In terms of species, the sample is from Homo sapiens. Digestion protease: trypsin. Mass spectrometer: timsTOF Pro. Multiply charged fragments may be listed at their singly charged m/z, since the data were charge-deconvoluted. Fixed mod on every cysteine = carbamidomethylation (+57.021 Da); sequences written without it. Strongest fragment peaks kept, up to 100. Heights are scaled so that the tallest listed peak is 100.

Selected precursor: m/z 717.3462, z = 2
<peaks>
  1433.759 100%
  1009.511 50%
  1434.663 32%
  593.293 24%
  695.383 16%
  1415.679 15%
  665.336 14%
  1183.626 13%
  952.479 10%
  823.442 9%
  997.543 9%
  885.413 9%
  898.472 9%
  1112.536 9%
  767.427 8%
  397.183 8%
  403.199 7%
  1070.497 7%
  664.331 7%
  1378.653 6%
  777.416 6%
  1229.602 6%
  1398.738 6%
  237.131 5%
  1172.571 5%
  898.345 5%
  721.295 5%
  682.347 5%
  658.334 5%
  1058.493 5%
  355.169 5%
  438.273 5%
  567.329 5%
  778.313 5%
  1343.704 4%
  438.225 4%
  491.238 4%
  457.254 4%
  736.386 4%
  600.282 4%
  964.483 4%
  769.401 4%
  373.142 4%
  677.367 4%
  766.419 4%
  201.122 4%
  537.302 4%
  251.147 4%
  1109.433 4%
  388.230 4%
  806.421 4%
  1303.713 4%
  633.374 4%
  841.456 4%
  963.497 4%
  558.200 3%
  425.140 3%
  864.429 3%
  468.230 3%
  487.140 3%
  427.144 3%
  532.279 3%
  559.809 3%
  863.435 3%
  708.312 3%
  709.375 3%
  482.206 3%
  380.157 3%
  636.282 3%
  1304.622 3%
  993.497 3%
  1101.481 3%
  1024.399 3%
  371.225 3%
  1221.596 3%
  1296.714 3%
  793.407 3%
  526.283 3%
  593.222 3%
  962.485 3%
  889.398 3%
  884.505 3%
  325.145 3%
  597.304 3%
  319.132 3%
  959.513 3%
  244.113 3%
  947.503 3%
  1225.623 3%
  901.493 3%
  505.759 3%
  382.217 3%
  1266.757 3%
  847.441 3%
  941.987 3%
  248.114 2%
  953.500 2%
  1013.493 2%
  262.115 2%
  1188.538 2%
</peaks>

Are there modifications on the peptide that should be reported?
Yes, it bears deamidation on Q6.

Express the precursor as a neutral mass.
1432.678 Da, which is the difference m/z − 1.00728 multiplied by 2.

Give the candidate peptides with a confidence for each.
GFGYGQ[+0.9840]GAGALVHAQ (prob. 99%)

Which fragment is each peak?
262.12 is b3; 355.17 is y3; 468.23 is y10-17^2; 482.21 is b5; 567.33 is y5; 600.28 is b13-17^2; 695.38 is y7; 721.30 is b8-18; 766.42 is y8; 778.31 is b9-18; 806.42 is y9-17; 823.44 is y9; 952.48 is y10; 1009.51 is y11; 1172.57 is y12; 1229.60 is y13